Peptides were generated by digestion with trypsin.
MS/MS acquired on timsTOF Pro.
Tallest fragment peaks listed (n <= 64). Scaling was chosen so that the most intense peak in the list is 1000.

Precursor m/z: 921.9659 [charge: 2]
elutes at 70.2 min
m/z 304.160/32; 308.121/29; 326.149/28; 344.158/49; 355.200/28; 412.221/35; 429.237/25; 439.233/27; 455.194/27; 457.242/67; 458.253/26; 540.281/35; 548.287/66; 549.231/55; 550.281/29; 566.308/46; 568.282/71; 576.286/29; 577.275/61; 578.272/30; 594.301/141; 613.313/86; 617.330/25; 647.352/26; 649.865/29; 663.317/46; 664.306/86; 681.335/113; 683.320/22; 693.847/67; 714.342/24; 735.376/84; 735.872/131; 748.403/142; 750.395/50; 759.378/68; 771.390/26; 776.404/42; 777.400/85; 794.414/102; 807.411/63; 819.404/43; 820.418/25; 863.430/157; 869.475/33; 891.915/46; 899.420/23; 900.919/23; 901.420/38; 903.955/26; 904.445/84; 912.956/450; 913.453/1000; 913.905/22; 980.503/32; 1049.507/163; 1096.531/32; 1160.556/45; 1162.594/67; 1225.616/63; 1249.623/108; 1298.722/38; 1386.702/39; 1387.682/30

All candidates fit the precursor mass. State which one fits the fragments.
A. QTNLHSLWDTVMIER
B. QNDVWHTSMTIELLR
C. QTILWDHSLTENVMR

Final answer: A, QTNLHSLWDTVMIER.

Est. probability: 99%
Identified fragments:
  304.160 y2
  548.287 y4
  647.352 y5
  748.403 y6
  863.430 y7
  1049.507 y8
  1162.594 y9
  1249.623 y10
  1386.702 y11
  693.847 y11(2+)
  750.395 y12(2+)
  807.411 y13(2+)
  344.158 b3
  457.242 b4
  594.301 b5
  681.335 b6
  794.414 b7
  980.503 b8
  326.149 b3-H2O
  439.233 b4-H2O
  576.286 b5-H2O
  577.275 b5-NH3
  663.317 b6-H2O
  664.306 b6-NH3
  776.404 b7-H2O
  777.400 b7-NH3
  566.308 a5
  912.956 precursor-H2O(2+)
  913.453 precursor-NH3(2+)